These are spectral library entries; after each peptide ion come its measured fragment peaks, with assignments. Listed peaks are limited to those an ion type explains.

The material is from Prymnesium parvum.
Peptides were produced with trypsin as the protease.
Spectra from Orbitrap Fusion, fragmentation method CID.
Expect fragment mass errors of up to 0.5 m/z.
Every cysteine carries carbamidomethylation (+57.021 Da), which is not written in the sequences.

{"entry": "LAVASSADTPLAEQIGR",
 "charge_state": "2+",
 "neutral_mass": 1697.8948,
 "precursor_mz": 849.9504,
 "mz": [355.23,473.30,511.26,529.29,582.28,600.29,602.36,673.43,708.61,798.45,816.44,840.84,883.54,884.46,984.57,985.66,1099.67,1100.51,1170.62,1257.66,1258.58,1344.61,1345.51,1354.78],
 "relInt": [1322,1107,1064,1085,1382,997,2032,3049,741,1565,2905,4060,10000,3215,2074,1478,5068,1780,2659,2302,1043,3342,1438,848],
 "annotation": ["b4","y4","b6-H2O","b6","b7-H2O","b7","y5","y6","y14²⁺","b9-H2O","b9","parent-H2O²⁺","y8","y8 iso1","y9","y9 iso1","y10","y10 iso1","y11","y12","y12 iso1","y13","y13 iso1","b14"]}
Assignment confidence: 0.99

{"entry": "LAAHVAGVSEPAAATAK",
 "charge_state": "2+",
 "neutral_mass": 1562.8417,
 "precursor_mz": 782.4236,
 "mz": [390.25,393.22,464.32,492.25,563.35,602.31,620.45,629.36,655.00,719.50,758.43,773.27,845.52,917.58,935.62,944.67,1001.59,1072.64],
 "relInt": [672,2166,2352,6130,3374,649,1117,2528,1728,3919,1753,7753,5781,585,948,1301,5585,10000],
 "annotation": ["y4","b4","a5","b5","b6","b7-H2O","b7","y7","y14²⁺","b8","y8","parent-H2O²⁺","y9","b10-H2O","b10","y10","y11","y12"]}
Assignment confidence: 0.99

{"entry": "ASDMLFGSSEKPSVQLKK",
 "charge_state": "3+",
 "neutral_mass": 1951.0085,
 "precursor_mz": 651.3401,
 "mz": [256.10,274.03,405.15,490.22,500.30,518.26,519.20,572.44,644.80,665.28,666.21,702.39,717.83,781.42,799.44,897.46,941.35],
 "relInt": [2553,3074,1630,2174,2243,7561,3219,1140,5688,3163,1731,1384,10000,2016,2481,2785,2652],
 "annotation": ["b3-H2O","b3","b4","a5","b5-H2O","b5","b5 iso1","y10²⁺","y12²⁺","b6","b6 iso1","y6","y13²⁺","y7-H2O or a8","y7","y16²⁺","y17²⁺"]}
Assignment confidence: 0.99

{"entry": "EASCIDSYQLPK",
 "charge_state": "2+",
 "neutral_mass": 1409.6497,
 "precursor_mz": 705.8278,
 "mz": [226.16,244.19,270.22,357.29,430.10,448.09,468.25,485.31,533.27,543.23,561.25,562.18,605.80,648.38,697.01,735.44,850.41,908.33,926.45,945.51,963.59,1036.45,1054.40,1123.58,1149.46,1167.54,1210.54],
 "relInt": [588,4700,689,3149,1744,333,291,1824,202,1438,1818,569,2374,1952,1270,3069,10000,681,811,300,3721,1201,1342,939,5801,3940,940],
 "annotation": ["y2-H2O","y2","b3-H2O","y3","b4-H2O","b4","y4-NH3","y4","a5","b5-H2O","b5","b5 iso1","y10²⁺","y5","parent-H2O²⁺","y6","y7","b8-H2O","b8","y8-H2O","y8","b9-H2O","b9","y9","b10-H2O","b10","y10"]}
Assignment confidence: 0.99

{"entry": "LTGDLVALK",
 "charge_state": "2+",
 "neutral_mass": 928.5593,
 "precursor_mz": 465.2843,
 "mz": [187.15,215.19,260.14,331.28,387.22,388.08,413.27,430.33,456.33,715.48,783.41,816.55],
 "relInt": [1807,3157,205,669,382,132,210,504,9722,10000,223,1895],
 "annotation": ["a2","b2","y2","y3","b4","b4 iso1","y4-NH3","y4","parent-H2O²⁺","y7","b8","y8"]}
Assignment confidence: 0.99